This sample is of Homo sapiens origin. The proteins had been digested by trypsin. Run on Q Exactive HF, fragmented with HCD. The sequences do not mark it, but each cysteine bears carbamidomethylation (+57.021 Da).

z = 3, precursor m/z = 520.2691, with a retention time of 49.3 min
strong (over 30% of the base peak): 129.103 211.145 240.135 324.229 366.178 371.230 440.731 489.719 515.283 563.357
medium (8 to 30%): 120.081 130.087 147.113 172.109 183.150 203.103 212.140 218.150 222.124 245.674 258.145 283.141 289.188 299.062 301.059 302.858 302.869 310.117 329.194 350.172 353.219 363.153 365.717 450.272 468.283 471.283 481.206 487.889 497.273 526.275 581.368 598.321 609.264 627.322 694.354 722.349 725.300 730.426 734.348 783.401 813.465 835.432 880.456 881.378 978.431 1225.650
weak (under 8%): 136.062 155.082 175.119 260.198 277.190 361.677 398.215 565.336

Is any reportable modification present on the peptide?
Yes. Present: phosphorylation on T9.

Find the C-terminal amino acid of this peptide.
Lysine, K.

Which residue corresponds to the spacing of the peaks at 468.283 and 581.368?
Between the peaks lies a gap of 113.085, matching leucine or isoleucine (L/I), for which the residue mass is 113.084.

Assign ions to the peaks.
147.113,y1 +K
218.150,y2 +A
289.188,y3 +A
515.283,y5 +PE
881.378,y8 +GQT[+79.9663]
978.431,y9 +P
489.719,y9^2
258.145,b2 +EK
468.283,b4 +PL
581.368,b5 +L
129.103,y1-18
130.087,y1-17
497.273,y5-18
598.321,y6-98
783.401,y8-98
880.456,y9-98
440.731,y9-98^2
481.206,y9-17^2
240.135,b2-18
450.272,b4-18
563.357,b5-18
155.082,int PG
183.150,int PL-28
211.145,int PL
283.141,int PGQ
324.229,int PLL

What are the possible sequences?
  EKPLLPGQT[+79.9663]PEAAK (confidence 95%)

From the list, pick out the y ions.
y1, y2, y3, y5, y8 and y9.

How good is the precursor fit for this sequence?
Error in ppm: +3.3 (calculated m/z 520.2674).

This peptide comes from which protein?
Protein NDRG2 (NDRG2, Q9UN36), residues 12 to 25.